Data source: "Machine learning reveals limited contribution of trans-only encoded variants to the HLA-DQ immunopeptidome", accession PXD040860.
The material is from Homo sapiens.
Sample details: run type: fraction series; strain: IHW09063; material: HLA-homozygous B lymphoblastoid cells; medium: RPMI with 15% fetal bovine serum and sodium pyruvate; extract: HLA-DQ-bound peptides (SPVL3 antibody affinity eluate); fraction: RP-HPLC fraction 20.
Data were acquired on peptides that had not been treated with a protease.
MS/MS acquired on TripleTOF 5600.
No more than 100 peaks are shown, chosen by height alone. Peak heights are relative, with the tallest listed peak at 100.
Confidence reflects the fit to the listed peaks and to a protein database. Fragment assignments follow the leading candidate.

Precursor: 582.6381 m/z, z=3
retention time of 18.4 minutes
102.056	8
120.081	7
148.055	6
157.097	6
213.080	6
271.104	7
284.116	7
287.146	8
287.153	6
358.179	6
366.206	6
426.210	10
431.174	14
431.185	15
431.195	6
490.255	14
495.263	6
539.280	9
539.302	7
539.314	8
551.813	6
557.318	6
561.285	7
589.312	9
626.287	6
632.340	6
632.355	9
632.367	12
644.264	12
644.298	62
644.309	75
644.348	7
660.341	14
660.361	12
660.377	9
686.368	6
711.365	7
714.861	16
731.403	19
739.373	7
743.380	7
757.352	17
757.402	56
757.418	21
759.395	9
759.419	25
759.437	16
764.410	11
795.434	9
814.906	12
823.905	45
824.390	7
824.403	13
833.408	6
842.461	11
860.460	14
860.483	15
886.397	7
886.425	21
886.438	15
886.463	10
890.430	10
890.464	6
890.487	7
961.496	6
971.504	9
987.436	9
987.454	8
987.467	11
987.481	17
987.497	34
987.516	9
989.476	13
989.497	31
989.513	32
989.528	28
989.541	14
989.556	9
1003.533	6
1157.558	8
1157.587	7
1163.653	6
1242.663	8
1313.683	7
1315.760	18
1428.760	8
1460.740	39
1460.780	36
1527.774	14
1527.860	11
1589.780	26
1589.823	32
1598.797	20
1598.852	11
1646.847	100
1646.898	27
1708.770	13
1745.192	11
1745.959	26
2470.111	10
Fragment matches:
y1	148.055
y4	431.174
y6	644.298
y7	757.402
y8	886.425
y9	987.481
y11	1157.587
y12	1313.683
y13	1460.740
y14	1589.780
y15	1646.847
y15²⁺	823.905
b2	157.097
b5	589.312
b6	660.341
b7	759.419
b8	860.460
b9	989.513
b9²⁺	495.263
b10²⁺	551.813
b12	1315.760
b14	1527.774
b14²⁺	764.410
b15	1598.852
y6-H2O	626.287
y7-H2O	739.373
y15-H2O²⁺	814.906
b8-H2O	842.461
b9-H2O	971.504
a6	632.355
internal GRPD	426.210
imm E	102.056
imm F	120.081
y15²⁺+i	824.403
Best candidate: VGEFRAVTELGRPDAE 0.99
Formula: C75H120N22O26
Intensity explained: 44%
Bond coverage: 13 of 15
Protein: HLA class II histocompatibility antigen, DRB1 beta chain (HLA-DRB1, P01911)
Residues: 73-88